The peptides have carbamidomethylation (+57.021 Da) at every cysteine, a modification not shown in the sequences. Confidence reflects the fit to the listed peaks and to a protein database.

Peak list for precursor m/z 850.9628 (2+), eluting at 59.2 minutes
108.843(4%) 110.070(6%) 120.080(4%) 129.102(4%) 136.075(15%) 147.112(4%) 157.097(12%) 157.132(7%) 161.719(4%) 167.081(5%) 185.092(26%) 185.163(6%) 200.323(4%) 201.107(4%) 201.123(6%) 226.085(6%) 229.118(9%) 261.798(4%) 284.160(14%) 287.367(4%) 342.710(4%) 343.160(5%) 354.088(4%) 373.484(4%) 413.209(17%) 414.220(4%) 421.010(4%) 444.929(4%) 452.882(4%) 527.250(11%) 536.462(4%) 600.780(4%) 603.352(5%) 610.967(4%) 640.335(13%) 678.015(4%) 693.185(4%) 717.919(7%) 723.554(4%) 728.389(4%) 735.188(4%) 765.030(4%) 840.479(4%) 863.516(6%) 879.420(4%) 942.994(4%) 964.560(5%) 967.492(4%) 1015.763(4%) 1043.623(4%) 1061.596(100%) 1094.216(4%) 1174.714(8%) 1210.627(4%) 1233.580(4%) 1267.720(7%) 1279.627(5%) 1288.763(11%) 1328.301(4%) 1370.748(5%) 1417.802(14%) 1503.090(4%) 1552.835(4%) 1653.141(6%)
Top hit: (ac)-AAVENLPTFLVELSR
Estimated confidence: firm, 99%
Modifications: acetylation on the N-terminus
Molecular formula: C77H125N19O24
Calculated mass: 1699.9145 Da
Backbone bonds with an ion: 8 of 14
Order not fixed by the main ion series: A1-A2, F9-L10, V11-R15
Peak identities: {"120.080": "imm F", "157.097": "a2", "167.081": "b2-H2O", "185.092": "b2", "229.118": "internal VE", "284.160": "b3", "413.209": "b4", "527.250": "b5", "603.352": "y5", "640.335": "b6", "863.516": "y7", "964.560": "y8", "967.492": "b9-H2O", "1061.596": "y9", "1174.714": "y10", "1417.802": "y12"}

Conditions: The sample derives from Homo sapiens. The proteins had been digested by trypsin. Fragmentation type: HCD.